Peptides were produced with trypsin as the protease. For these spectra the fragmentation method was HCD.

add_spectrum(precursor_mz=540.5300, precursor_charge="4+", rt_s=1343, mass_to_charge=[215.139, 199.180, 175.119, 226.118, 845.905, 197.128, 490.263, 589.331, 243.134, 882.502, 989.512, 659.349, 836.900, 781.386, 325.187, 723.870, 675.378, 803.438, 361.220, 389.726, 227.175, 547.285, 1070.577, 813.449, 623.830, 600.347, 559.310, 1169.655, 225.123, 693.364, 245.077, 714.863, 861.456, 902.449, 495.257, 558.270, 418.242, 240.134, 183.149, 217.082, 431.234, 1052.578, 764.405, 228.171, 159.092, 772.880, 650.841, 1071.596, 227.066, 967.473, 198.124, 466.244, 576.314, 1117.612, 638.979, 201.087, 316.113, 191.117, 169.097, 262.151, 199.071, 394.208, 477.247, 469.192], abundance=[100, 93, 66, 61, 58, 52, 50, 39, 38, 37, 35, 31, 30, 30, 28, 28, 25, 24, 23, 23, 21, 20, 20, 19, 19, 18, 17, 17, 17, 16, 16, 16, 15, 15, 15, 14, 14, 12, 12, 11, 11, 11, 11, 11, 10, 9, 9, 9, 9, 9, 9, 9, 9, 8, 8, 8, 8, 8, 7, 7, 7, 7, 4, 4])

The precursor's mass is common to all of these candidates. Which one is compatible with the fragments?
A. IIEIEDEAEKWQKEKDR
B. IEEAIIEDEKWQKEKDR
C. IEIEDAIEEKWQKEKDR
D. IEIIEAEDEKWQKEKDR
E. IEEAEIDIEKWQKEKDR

It's A: IIEIEDEAEKWQKEKDR. b and y ions that find a matching peak: 16 for A, 11 for B, 12 for C, 14 for D and 11 for E.

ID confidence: 0.99
Peak assignments: immonium W (159.092), y1 (175.119), a2 (199.180), EA internal (201.087), IE-CO internal (215.139), ED-CO internal (217.082), IE-H2O internal (225.123), ED-H2O internal (227.066), b2 (227.175), IE internal (243.134), ED internal (245.077), DEA internal (316.113), y3 (418.242), y7 2+ (495.257), y4 (547.285), y8 2+ (559.310), y9 2+ (623.830), y10-NH3 2+ (650.841), y10 2+ (659.349), y5 (675.378), y11-H2O 2+ (714.863), y11 2+ (723.870), y12 2+ (781.386), y6 (803.438), y13-H2O 2+ (836.900), y13 2+ (845.905), y14 2+ (902.449), y7 (989.512), y8 (1117.612)